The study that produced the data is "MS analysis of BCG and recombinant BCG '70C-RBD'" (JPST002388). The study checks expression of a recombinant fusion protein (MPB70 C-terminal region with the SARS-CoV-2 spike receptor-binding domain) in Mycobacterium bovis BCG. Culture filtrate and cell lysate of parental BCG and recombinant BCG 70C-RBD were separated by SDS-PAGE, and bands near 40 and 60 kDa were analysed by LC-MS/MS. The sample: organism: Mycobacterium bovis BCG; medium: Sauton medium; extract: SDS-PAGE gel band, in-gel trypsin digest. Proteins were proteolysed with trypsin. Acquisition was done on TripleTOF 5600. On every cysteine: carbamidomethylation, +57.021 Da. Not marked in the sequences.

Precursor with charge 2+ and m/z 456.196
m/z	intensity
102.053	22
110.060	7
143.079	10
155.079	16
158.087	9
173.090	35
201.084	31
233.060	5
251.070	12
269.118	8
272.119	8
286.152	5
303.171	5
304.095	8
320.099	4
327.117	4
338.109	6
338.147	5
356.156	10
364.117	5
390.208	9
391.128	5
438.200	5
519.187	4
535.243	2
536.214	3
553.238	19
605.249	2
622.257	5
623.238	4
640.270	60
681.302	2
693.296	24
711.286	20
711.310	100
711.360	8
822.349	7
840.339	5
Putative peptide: AEASM(+31.99)SQR
ID confidence: strong, 90%
Mods: dioxidation on M5 | Chemical formula: C33H58N12O16S | Share of listed intensity explained: 68% | Bonds covered: 6 of 7 | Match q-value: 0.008
Assignments: 303.17 [y(2)], 390.21 [y(3)], 553.24 [y(4)], 640.27 [y(5)], 711.31 [y(6)], 356.16 [y(6)(2+)], 840.34 [y(7)], 201.08 [b(2)], 272.12 [b(3)], 286.15 [y(2)-NH3], 536.21 [y(4)-NH3], 622.26 [y(5)-H2O], 623.24 [y(5)-NH3], 693.30 [y(6)-H2O], 822.35 [y(7)-H2O], 173.09 [a(2)], 251.07 [internal SM(+31.99)]